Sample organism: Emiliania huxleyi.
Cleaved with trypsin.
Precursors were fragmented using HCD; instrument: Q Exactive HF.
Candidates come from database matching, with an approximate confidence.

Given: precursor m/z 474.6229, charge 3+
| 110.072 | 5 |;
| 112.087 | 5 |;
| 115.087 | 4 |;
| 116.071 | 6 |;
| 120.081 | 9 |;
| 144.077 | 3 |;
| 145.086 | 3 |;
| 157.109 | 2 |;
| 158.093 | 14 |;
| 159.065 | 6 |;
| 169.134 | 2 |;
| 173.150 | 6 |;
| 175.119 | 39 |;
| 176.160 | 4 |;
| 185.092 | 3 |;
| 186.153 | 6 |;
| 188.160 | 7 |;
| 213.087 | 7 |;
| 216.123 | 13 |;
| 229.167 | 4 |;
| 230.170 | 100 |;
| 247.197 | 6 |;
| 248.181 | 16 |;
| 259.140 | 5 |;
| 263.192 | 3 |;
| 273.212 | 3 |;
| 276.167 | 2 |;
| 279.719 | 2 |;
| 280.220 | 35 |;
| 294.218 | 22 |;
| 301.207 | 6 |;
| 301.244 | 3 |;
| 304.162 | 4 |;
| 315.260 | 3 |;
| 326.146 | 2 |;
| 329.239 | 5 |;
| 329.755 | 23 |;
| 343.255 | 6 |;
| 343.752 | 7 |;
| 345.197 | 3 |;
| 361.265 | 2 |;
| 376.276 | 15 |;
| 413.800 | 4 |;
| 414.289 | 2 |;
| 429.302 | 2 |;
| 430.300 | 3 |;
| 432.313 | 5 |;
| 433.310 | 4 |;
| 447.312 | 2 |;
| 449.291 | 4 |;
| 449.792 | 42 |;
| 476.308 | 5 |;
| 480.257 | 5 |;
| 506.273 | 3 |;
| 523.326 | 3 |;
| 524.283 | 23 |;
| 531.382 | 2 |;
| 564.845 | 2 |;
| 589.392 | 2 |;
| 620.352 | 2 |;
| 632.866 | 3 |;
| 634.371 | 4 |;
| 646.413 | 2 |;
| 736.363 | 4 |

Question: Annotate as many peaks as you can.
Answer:
mz,ion
175.12,y1 +R
276.17,y2 +T
524.28,y4 +FT
736.36,y6 +PD
294.22,b1++ +(tmt)-K(tmt)
343.75,b2++ +V
449.79,b4++ +PD
523.33,b5++ +F
157.11,y1-H2O
158.09,y1-NH3
259.14,y2-NH3
506.27,y4-H2O
564.85,b6-H2O++
112.09,imm R-NH3
120.08,imm F
230.17,tag ion

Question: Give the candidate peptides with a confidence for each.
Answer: (tmt)-K(tmt)VPDFTTR
Chance of being right: 99%

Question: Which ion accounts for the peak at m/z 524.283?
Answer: m/z 524.283 corresponds to y4, i.e. the last 4 residues (FTTR), charge 1+.

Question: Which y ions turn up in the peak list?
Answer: y1, y2, y4 and y6.